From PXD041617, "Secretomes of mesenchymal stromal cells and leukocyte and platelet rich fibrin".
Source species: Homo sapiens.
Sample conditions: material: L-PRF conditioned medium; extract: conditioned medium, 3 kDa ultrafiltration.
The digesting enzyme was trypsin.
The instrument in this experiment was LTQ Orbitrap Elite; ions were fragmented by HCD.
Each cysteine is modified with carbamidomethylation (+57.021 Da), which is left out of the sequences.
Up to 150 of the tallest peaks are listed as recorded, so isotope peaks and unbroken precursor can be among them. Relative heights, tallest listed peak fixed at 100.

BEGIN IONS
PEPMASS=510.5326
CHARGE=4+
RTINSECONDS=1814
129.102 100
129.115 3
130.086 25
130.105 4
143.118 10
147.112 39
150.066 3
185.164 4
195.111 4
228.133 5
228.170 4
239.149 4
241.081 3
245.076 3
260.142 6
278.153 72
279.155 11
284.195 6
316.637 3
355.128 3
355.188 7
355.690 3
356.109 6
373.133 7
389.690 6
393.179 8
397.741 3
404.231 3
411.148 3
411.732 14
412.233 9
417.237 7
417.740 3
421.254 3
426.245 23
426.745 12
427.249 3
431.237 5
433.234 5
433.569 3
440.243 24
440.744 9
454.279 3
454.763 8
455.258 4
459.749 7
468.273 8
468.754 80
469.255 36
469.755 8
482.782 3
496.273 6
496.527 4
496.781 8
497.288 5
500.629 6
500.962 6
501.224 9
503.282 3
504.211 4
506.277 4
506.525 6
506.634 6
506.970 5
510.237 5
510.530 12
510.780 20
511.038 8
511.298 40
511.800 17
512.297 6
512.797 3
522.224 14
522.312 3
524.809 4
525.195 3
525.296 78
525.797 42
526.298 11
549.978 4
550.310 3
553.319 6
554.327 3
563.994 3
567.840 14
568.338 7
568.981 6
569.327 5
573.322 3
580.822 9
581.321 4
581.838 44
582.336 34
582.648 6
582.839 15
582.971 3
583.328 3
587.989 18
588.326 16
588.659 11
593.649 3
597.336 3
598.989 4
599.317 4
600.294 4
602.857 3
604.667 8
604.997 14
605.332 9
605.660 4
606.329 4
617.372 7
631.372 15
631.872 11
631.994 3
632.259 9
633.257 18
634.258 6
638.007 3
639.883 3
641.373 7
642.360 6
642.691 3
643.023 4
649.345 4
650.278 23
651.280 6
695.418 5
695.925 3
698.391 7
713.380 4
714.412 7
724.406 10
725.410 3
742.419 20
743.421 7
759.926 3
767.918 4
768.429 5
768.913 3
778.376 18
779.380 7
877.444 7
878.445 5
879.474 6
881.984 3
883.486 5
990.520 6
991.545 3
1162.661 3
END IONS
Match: GGIVRTGTHGLLVKQEDMK [0.99]
PTMs: none | Theoretical neutral mass: 2038.0993 Da | Mass error: +1.0 ppm | Explained intensity: 72% | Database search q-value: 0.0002 | Organism: Homo sapiens | Neutral mass: 2038.101 Da | Order taken from the database: V4-G7
Fragment annotation: 147.112 -> y1; 278.153 -> y2; 393.179 -> y3; 522.224 -> y4; 650.278 -> y5; 778.376 -> y6; 389.690 -> y6 2+; 877.444 -> y7; 990.520 -> y8; 580.822 -> y10 2+; 649.345 -> y11 2+; 433.234 -> y11 3+; 604.667 -> y16 3+; 642.360 -> y17 3+; 991.545 -> y18 2+; 496.273 -> y18 4+; 228.133 -> b3; 641.373 -> b7; 742.419 -> b8; 879.474 -> b9; 440.243 -> b9 2+; 468.754 -> b10 2+; 525.296 -> b11 2+; 1162.661 -> b12; 581.838 -> b12 2+; 631.372 -> b13 2+; 421.254 -> b13 3+; 695.418 -> b14 2+; 506.634 -> b15 3+; 587.989 -> b17 3+; 129.102 -> y1-H2O; 130.086 -> y1-NH3; 260.142 -> y2-H2O; 504.211 -> y4-H2O; 633.257 -> y5-NH3; 316.637 -> y5-H2O 2+; 724.406 -> b8-H2O; 431.237 -> b9-H2O 2+; 459.749 -> b10-H2O 2+; 573.322 -> b12-NH3 2+; 506.277 -> p-NH3 4+; 510.530 -> p 4+; 228.170 -> internal VK; 245.076 -> internal ED; 284.195 -> internal GLL; 373.133 -> internal QED; 129.115 -> Imm-R; 130.105 -> y1-H2O iso1; 279.155 -> y2 iso1; 433.569 -> y11 3+ iso1; 440.744 -> b9 2+ iso1; 469.255 -> b10 2+ iso1; 469.755 -> b10 2+ iso2; 496.527 -> y18 4+ iso1; 496.781 -> y18 4+ iso2; 506.525 -> p-NH3 4+ iso1; 506.970 -> b15 3+ iso1; 510.780 -> p 4+ iso1; 525.797 -> b11 2+ iso1; 526.298 -> b11 2+ iso2; 581.321 -> y10 2+ iso1; 582.336 -> b12 2+ iso1; 582.839 -> b12 2+ iso2; 588.326 -> b17 3+ iso1; 588.659 -> b17 3+ iso2; 604.997 -> y16 3+ iso1; 605.332 -> y16 3+ iso2; 631.872 -> b13 2+ iso1; 634.258 -> y5-NH3 iso1; 642.691 -> y17 3+ iso1; 643.023 -> y17 3+ iso2; 651.280 -> y5 iso1; 695.925 -> b14 2+ iso1; 725.410 -> b8-H2O iso1; 743.421 -> b8 iso1; 779.380 -> y6 iso1; 878.445 -> y7 iso1